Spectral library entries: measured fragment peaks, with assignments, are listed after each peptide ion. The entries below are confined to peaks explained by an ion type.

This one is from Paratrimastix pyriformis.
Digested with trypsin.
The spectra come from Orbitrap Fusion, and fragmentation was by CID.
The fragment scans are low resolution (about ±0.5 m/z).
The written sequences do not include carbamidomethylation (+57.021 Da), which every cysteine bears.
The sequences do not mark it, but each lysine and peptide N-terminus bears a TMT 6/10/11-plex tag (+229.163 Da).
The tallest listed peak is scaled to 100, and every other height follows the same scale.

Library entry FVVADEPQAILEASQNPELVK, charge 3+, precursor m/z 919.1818
m/z: 376.3 | ab: 62 | ann: y1; m/z: 475.3 | ab: 20 | ann: y2; m/z: 588.5 | ab: 11 | ann: y3;
m/z: 650.3 | ab: 42 | ann: b10^2+; m/z: 707.1 | ab: 30 | ann: b11^2+; m/z: 771.4 | ab: 35 | ann: b12^2+;
m/z: 807.0 | ab: 27 | ann: b13^2+; m/z: 814.5 | ab: 100 | ann: y5; m/z: 815.5 | ab: 25 | ann: y5 iso1;
m/z: 890.6 | ab: 26 | ann: b6; m/z: 891.7 | ab: 13 | ann: b6 iso1; m/z: 928.7 | ab: 51 | ann: y6;
m/z: 971.8 | ab: 79 | ann: b16^2+; m/z: 1056.6 | ab: 16 | ann: y7; m/z: 1115.6 | ab: 8 | ann: b8;
m/z: 1141.4 | ab: 14 | ann: b19^2+; m/z: 1143.8 | ab: 18 | ann: y8; m/z: 1186.8 | ab: 10 | ann: b9;
m/z: 1190.9 | ab: 98 | ann: b20^2+; m/z: 1214.9 | ab: 7 | ann: y9; m/z: 1299.8 | ab: 27 | ann: b10;
m/z: 1300.9 | ab: 7 | ann: b10 iso1; m/z: 1412.9 | ab: 18 | ann: b11; m/z: 1541.8 | ab: 11 | ann: b12;
m/z: 1613.1 | ab: 18 | ann: b13
Chance of being right: 99%